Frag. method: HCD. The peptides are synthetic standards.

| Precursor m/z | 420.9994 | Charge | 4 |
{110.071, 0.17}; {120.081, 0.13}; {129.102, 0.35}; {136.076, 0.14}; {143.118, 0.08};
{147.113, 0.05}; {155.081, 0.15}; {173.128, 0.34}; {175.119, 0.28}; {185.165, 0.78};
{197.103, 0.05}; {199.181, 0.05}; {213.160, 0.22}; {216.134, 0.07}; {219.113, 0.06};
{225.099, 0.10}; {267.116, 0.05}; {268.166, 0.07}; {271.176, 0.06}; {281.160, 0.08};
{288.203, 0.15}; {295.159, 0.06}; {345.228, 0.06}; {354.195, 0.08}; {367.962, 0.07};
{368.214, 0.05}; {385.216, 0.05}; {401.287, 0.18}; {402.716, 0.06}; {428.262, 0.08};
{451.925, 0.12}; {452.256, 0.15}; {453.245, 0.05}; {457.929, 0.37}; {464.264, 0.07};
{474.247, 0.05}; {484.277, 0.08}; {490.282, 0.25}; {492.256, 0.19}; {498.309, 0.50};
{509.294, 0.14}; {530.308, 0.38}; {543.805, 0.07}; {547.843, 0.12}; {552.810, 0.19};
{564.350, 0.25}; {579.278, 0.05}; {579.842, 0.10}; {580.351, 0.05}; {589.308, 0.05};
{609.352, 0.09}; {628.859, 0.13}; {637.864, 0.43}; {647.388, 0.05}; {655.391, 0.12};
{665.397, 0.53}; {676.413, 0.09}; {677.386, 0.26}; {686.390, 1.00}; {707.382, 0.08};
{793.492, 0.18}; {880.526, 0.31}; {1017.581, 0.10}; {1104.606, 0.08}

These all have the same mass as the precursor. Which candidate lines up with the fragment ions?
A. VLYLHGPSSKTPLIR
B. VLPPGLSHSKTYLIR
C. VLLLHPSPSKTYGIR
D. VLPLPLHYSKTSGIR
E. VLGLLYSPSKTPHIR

Answer: B

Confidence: confident, 99%
Fragment matches: 686.39 [y12^2] | 185.17 [a2] | 665.40 [y5] | 637.86 [y11^2] | 457.93 [y12^3] | 880.53 [y7] | 175.12 [y1] | 677.39 [y12-18^2] | 564.35 [y4] | 490.28 [y13^3] | 213.16 [b2] | 492.26 [PGLSH internal] | 552.81 [y9^2] | 401.29 [y3] | 793.49 [y6] | 110.07 [immonium H] | 155.08 [PG internal] | 288.20 [y2] | 136.08 [immonium Y] | 509.29 [y8^2] | 628.86 [y11-18^2] | 1017.58 [y8] | 225.10 [SH internal] | 609.35 [y10^2] | 1104.61 [y9] | 543.81 [y9-18^2] | 268.17 [PGL internal] | 216.13 [SK internal] | 367.96 [y13^4] | 271.18 [y2-17] | 647.39 [y5-18] | 589.31 [PPGLSH internal] | 197.10 [SH-28 internal] | 368.21 [y13^4 13C]